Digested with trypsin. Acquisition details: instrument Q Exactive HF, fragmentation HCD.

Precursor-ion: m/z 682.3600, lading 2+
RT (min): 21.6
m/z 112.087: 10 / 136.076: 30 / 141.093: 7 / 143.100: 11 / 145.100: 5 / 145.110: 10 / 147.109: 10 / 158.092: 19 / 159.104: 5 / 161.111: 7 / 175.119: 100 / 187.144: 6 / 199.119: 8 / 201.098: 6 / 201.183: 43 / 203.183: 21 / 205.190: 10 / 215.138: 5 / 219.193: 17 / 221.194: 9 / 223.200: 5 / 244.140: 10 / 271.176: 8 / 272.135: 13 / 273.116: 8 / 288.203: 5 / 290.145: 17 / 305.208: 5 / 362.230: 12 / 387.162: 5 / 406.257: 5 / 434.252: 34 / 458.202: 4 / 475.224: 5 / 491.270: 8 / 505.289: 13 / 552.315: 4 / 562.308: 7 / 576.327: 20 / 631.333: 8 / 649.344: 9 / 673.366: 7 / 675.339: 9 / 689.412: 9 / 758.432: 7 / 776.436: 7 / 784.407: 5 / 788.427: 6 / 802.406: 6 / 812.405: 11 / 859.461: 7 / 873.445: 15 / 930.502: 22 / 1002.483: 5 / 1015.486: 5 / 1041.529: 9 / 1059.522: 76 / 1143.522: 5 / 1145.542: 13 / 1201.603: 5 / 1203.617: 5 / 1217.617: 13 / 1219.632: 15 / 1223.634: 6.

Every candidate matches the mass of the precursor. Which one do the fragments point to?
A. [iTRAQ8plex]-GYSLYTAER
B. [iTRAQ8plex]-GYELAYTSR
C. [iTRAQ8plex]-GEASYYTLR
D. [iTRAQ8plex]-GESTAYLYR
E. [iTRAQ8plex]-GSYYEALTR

Select C ([iTRAQ8plex]-GEASYYTLR). Matching b and y ions: 3 for A, 3 for B, 11 for C, 5 for D and 3 for E.

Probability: 99%
Fragment assignments: y1 at 175.119; imm Y at 136.076; y1-NH3 at 158.092; y7 at 873.445; b1 at 362.230; b5 at 812.405; imm R-NH3 at 112.087; b4 at 649.344; b2 at 491.270; b4-H2O at 631.333; y2-NH3 at 271.176; precursor-H2O++ at 673.366; b3 at 562.308; y6 at 802.406; y8 at 1002.483; y2 at 288.203; y6-H2O at 784.407; y4 at 552.315
Further peaks fit a co-eluting peptide: [iTRAQ8plex]-EAALSIANDR [z=2] - y2 at 290.145; y4 at 475.224; b2 at 505.289; b3 at 576.327; y6 at 675.339; b4 at 689.412; y7 at 788.427; y8 at 859.461; y9 at 930.502